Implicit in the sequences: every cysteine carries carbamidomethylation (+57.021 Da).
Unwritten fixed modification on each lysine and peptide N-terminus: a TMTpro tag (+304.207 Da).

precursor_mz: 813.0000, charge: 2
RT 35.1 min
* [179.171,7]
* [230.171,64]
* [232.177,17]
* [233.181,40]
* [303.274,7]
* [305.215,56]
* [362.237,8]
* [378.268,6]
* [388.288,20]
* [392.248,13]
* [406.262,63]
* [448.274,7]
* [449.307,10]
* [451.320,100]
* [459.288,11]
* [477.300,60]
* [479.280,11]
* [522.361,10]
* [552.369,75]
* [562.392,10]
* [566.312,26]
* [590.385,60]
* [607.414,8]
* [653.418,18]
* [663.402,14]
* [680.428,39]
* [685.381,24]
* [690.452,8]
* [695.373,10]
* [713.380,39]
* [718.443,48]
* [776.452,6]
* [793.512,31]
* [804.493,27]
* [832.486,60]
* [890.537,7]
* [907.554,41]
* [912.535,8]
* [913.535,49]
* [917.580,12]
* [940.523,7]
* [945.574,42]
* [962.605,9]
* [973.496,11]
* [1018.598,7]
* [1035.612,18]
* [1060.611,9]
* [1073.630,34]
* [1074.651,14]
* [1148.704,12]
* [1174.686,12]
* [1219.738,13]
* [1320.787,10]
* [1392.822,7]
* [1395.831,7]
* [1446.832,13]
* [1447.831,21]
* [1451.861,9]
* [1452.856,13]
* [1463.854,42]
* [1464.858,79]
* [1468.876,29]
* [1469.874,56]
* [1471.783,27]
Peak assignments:
- 305.215: tag ion
- 378.268: a1
- 406.262: b1
- 449.307: a2
- 451.320: y1
- 459.288: b2-H2O
- 477.300: b2
- 552.369: y2
- 562.392: a3
- 590.385: b3
- 663.402: y3-NH3
- 680.428: y3
- 690.452: a4
- 718.443: b4
- 793.512: y4
- 804.493: p-NH3(2+)
- 832.486: b5
- 890.537: y5-NH3
- 907.554: y5
- 917.580: a6
- 945.574: b6
- 1035.612: y6
- 1073.630: b7
- 1148.704: y7
- 1174.686: b8
- 1219.738: y8
Call: TALQNLQTK, high
Mods: only the fixed ones
Formula: C59[13C]14H127N15[15N]4O21
Intensity explained: 53%
Backbone bonds with an ion: 8 of 8
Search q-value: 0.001
Source protein: Vinculin (VCL, P18206)
Location: 468-476
Protein's organism: Homo sapiens
Precursor neutral mass: 1623.985 Da
Termini: one end was not made by the enzyme

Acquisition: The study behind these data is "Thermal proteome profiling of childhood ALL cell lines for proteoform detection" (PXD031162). The sample comes from Homo sapiens. Sample details: material: cells; health: childhood B cell precursor acute lymphoblastic leukemia; extract: soluble protein after heat treatment; fraction: 56. Proteolysis was carried out with trypsin. Fragment spectra were generated by HCD and measured on Q Exactive HF.